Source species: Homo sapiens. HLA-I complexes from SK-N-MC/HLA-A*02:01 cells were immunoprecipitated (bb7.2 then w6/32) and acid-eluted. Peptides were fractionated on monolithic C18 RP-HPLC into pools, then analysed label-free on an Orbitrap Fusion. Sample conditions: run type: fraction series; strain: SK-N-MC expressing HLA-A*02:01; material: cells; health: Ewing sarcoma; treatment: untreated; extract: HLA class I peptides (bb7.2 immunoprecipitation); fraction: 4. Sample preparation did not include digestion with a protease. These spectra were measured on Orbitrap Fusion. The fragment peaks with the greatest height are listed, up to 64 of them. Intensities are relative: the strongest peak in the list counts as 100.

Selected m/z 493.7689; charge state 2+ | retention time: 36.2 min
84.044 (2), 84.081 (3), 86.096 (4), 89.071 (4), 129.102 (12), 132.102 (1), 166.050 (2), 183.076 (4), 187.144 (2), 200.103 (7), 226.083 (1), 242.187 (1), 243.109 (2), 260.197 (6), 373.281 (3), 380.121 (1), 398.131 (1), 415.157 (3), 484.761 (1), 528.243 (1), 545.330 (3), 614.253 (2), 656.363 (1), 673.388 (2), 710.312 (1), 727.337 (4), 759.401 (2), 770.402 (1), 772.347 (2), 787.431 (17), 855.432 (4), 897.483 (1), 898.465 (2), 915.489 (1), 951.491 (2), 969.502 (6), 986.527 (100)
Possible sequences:
* AQNQGDIKL [0.99]
Modified residues: none
Theoretical neutral mass: 985.5193 Da
Precursor error: +4.0 ppm
Intensity explained: 82%
Bond coverage: 7 of 8
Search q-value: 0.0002
Stretches of unproven order: G5-D6
What each peak is: y1 at 132.102 | y2 at 260.197 | y3 at 373.281 | y5 at 545.330 | y6 at 673.388 | y7 at 787.431 | y8 at 915.489 | b2 at 200.103 | b6 at 614.253 | b7 at 727.337 | b8 at 855.432 | y2-H2O at 242.187 | y6-NH3 at 656.363 | y7-NH3 at 770.402 | y8-H2O at 897.483 | y8-NH3 at 898.465 | b2-NH3 at 183.076 | b7-NH3 at 710.312 | p-H2O 2+ at 484.761 | p at 986.527 | internal-NQGD at 415.157 | immonium Q-NH3 at 84.044 | immonium K-NH3 at 84.081 | immonium L/I at 86.096